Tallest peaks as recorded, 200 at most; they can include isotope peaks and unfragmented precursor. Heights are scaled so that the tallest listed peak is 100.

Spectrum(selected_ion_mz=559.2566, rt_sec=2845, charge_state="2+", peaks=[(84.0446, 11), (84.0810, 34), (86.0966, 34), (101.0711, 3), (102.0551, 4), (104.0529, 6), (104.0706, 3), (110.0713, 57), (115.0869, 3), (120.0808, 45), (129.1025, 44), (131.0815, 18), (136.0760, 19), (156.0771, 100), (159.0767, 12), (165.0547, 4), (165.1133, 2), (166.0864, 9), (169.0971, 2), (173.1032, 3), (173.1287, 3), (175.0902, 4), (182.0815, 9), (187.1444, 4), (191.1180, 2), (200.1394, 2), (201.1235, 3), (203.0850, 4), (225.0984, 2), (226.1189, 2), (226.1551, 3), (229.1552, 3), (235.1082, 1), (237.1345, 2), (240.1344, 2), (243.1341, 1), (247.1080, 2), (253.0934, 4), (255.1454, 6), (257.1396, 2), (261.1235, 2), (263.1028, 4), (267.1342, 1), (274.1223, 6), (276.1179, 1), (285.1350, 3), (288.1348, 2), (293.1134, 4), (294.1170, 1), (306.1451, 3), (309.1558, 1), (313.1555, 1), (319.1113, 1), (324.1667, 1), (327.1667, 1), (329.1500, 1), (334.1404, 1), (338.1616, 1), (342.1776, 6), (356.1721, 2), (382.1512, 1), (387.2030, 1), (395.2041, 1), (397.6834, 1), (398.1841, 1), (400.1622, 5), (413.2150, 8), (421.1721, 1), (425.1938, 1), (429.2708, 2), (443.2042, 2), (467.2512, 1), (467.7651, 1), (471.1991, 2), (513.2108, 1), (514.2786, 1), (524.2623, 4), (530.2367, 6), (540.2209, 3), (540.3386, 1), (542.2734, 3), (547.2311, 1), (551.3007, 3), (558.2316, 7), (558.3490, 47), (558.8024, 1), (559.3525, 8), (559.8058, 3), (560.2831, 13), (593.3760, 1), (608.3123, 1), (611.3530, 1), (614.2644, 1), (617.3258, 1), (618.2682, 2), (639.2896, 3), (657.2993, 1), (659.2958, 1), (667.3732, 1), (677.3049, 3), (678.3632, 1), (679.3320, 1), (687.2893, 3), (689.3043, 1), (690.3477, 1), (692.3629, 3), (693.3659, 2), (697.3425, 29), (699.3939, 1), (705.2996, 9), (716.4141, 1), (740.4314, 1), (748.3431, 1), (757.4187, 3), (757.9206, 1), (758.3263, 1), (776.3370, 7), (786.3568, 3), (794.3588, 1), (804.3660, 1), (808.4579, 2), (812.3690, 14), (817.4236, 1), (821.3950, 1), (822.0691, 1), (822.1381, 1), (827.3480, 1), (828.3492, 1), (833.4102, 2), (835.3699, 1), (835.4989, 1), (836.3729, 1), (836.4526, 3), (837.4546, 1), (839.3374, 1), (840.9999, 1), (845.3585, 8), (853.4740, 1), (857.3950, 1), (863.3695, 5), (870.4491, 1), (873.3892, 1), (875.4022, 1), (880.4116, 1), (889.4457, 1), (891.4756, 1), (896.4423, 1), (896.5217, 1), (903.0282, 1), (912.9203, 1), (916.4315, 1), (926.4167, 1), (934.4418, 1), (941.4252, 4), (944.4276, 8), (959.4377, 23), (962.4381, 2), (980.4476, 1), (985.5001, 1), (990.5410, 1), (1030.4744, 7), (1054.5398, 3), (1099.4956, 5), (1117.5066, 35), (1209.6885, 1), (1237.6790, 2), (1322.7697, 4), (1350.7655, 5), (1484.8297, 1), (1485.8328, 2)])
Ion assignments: 156.0771 -> y1 | 110.0713 -> immonium H | 120.0808 -> immonium F | 1117.5066 -> prec | 697.3425 -> y6 | 959.4377 -> y8 | 131.0815 -> a2 | 812.3690 -> y7 | 159.0767 -> b2 | 705.2996 -> b6 | 413.2150 -> y4 | 845.3585 -> b8-H2O | 944.4276 -> b9-H2O | 1030.4744 -> y9 | 776.3370 -> b7 | 342.1776 -> y3 | 255.1454 -> y2 | 400.1622 -> internal-FDH | 863.3695 -> b8 | 253.0934 -> internal-DH | 941.4252 -> y8-H2O | 263.1028 -> internal-FD | 285.1350 -> internal-HF | 542.2734 -> y5-H2O | 306.1451 -> b3 | 540.2209 -> b5-H2O | 677.3049 -> a6 | 687.2893 -> b6-H2O | 471.1991 -> internal-AFDH | 962.4381 -> b9 | 225.0984 -> internal-DH-CO | 237.1345 -> y2-H2O | 443.2042 -> internal-HFAS | 356.1721 -> internal-HFA | 257.1396 -> internal-HF-CO | 288.1348 -> b3-H2O | 235.1082 -> internal-FD-CO | 758.3263 -> b7-H2O | 421.1721 -> b4 | 934.4418 -> a9 | 547.2311 -> internal-FDHF | 395.2041 -> y4-H2O | 334.1404 -> internal-AFD | 397.6834 -> y7-H2O(2+) | 748.3431 -> a7 | 324.1667 -> y3-H2O | 679.3320 -> y6-H2O | 794.3588 -> y7-H2O | 835.3699 -> a8 | 836.3729 -> a8 13C
ID: SAFDHFASVH, almost certain
Modifications: none; Calculated monoisotopic mass: 1116.4989 Da; Matched intensity: 53%; Bond coverage: 8 of 9; Organism: Homo sapiens; Measured neutral mass: 1116.499 Da

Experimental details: The study covers Homo sapiens and Human immunodeficiency virus 1. Conditions of this sample: strain: CD4.221-C*12:02; material: B lymphoblastoid cells; treatment: HIV-1 NL4-3 PolV472A infection; genotype: virus Pol V472A mutant; time: 3 days post infection; extract: HLA class I peptides (W6/32 immunoprecipitation); fraction: even fraction pool. Protease: none. Analysis was carried out on Q Exactive HF.